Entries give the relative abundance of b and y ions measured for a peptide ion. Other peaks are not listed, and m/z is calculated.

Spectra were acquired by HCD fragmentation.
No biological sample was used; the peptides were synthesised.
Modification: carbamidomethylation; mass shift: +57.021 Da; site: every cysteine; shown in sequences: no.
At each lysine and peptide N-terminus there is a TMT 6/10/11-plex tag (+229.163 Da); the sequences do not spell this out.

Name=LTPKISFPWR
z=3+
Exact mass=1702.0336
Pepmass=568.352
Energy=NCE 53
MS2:
175.119: 100 (y1)
343.254: 65 (b1)
361.198: 5 (y2)
444.302: 45 (b2)
449.810: 47 (b4++)
458.251: 28 (y3)
506.352: 9 (b5++)
541.355: 3 (b3)
549.868: 10 (b6++)
605.319: 9 (y4)
630.377: 4 (y8++)
692.352: 10 (y5)
805.436: 7 (y6)
898.613: 1 (b4)
1259.746: 1 (y8)
END

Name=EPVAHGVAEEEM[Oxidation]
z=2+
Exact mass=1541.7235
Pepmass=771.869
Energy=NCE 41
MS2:
166.053: 14 (y1)
295.096: 2 (y2)
359.213: 30 (b1)
410.729: 100 (b6++)
456.266: 9 (b2)
460.264: 20 (b7++)
495.782: 12 (b8++)
555.334: 33 (b3)
560.303: 9 (b9++)
624.825: 4 (b10++)
626.371: 100 (b4)
763.430: 13 (b5)
820.451: 16 (b6)
919.520: 6 (b7)
990.557: 2 (b8)
1119.600: 2 (b9)
END

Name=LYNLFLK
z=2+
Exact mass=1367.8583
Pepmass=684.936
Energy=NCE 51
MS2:
343.254: 100 (b1)
376.276: 45 (y1)
489.360: 24 (y2)
506.318: 54 (b2)
620.361: 89 (b3)
636.428: 13 (y3)
733.445: 17 (b4)
749.512: 4 (y4)
863.555: 1 (y5)
880.513: 3 (b5)
END

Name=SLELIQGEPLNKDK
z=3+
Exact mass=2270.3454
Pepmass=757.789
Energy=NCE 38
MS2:
317.202: 31 (b1)
376.276: 67 (y1)
424.784: 7 (y3++)
430.286: 21 (b2)
481.805: 12 (y4++)
491.303: 17 (y2)
538.347: 2 (y5++)
559.329: 82 (b3)
586.874: 100 (y6++)
651.395: 6 (y7++)
672.413: 86 (b4)
679.906: 21 (y8++)
743.935: 14 (y9++)
785.497: 45 (b5)
800.477: 10 (y10++)
848.561: 7 (y3)
857.019: 5 (y11++)
891.032: 3 (b12++)
913.556: 17 (b6)
921.540: 5 (y12++)
948.546: 12 (b13++)
962.604: 10 (y4)
970.577: 12 (b7)
978.083: 3 (y13++)
1075.688: 3 (y5)
1099.620: 20 (b8)
1172.740: 20 (y6)
1309.756: 1 (b10)
1358.804: 5 (y8)
1486.863: 1 (y9)
END

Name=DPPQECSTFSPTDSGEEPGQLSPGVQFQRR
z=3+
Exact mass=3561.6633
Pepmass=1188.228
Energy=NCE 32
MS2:
175.119: 6 (y1)
345.197: 100 (b1)
442.250: 5 (b2)
494.278: 10 (y8++)
537.794: 6 (y9++)
594.336: 3 (y10++)
658.365: 1 (y11++)
667.361: 3 (b4)
735.402: 47 (y13++)
796.404: 5 (b5)
799.924: 11 (y14++)
864.445: 1 (y15++)
892.956: 3 (y16++)
936.472: 60 (y17++)
956.435: 2 (b6)
987.548: 1 (y8)
993.985: 1 (y18++)
1043.467: 1 (b7)
1093.035: 5 (y20++)
1136.551: 2 (y21++)
1144.514: 2 (b8)
1210.085: 2 (y22++)
1260.609: 2 (y23++)
1291.583: 4 (b9)
1378.615: 4 (b10)
1384.141: 2 (y25++)
1469.797: 1 (y13)
1561.218: 2 (y28++)
1609.744: 21 (y29++)
1691.742: 4 (b13)
1871.936: 1 (y17)
END

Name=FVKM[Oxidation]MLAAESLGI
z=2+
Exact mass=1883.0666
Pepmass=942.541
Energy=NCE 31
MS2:
189.123: 2 (y2)
302.207: 2 (y3)
377.239: 15 (b1)
389.239: 2 (y4)
476.307: 5 (b2)
518.282: 2 (y5)
612.866: 17 (b6++)
648.385: 28 (b7++)
683.903: 30 (b8++)
748.424: 69 (b9++)
791.940: 100 (b10++)
833.565: 2 (b3)
848.483: 38 (b11++)
876.993: 39 (b12++)
1224.725: 3 (b6)
1295.762: 3 (b7)
END

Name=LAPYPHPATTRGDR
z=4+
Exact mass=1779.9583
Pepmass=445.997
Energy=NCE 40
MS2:
175.119: 24 (y1)
302.662: 1 (y5++)
343.254: 30 (b1)
347.167: 4 (y3)
353.186: 2 (y6++)
388.704: 4 (y7++)
414.291: 100 (b2)
437.230: 41 (y8++)
505.760: 3 (y9++)
511.344: 8 (b3)
554.286: 2 (y10++)
674.407: 27 (b4)
873.454: 3 (y8)
END

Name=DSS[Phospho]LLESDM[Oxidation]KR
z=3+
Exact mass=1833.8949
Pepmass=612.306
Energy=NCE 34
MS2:
175.119: 100 (y1)
266.692: 32 (y2++)
340.210: 97 (y3++)
345.197: 67 (b1)
397.723: 8 (y4++)
432.229: 20 (b2)
441.239: 69 (y5++)
505.761: 16 (y6++)
562.303: 19 (y7++)
618.845: 26 (y8++)
712.312: 7 (b4)
825.396: 16 (b5)
954.438: 9 (b6)
1156.497: 6 (b8)
END